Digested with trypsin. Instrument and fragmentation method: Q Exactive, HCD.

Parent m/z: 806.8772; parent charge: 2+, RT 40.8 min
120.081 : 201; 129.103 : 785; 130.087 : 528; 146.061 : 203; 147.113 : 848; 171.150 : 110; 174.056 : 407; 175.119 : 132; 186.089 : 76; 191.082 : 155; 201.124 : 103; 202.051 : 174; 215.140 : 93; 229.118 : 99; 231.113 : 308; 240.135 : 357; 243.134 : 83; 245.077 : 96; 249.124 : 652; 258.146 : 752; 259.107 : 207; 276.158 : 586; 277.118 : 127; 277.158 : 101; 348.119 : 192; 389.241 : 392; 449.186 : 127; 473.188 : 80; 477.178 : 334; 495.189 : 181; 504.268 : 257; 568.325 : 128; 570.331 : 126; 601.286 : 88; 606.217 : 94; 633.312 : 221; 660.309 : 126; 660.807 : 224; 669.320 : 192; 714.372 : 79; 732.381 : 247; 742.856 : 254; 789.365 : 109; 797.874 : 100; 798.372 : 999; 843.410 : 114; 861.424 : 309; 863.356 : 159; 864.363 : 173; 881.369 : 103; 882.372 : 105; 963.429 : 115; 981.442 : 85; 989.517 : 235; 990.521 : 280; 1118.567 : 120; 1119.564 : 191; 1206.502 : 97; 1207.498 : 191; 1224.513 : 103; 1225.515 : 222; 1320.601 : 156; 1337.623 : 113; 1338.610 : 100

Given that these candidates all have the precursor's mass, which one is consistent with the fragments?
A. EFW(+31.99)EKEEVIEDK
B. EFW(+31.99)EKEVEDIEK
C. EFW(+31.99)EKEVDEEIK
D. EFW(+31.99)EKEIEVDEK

Option B: EFW(+31.99)EKEVEDIEK.

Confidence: strong, 90%
Explained peaks: {"120.081": "F immonium", "129.103": "y1-H2O", "130.087": "y1-NH3", "147.113": "y1", "201.124": "EV-CO internal", "215.140": "IE-CO internal", "229.118": "EV internal", "243.134": "IE internal", "245.077": "ED internal", "249.124": "a2", "258.146": "y2-H2O", "259.107": "b2-H2O", "276.158": "y2", "277.118": "b2", "348.119": "W(+31.99)E internal", "389.241": "y3", "473.188": "EVED internal", "477.178": "b3-H2O", "495.189": "b3", "504.268": "y4", "606.217": "b4-H2O", "633.312": "y5", "660.309": "y10-NH3^2+", "714.372": "y6-H2O", "732.381": "y6", "797.874": "p-H2O^2+", "843.410": "y7-H2O", "861.424": "y7", "863.356": "b6-H2O", "864.363": "b6-H2O isotope", "881.369": "b6", "882.372": "b6 isotope", "989.517": "y8", "990.521": "y8 isotope", "1118.567": "y9", "1206.502": "b9-H2O", "1224.513": "b9"}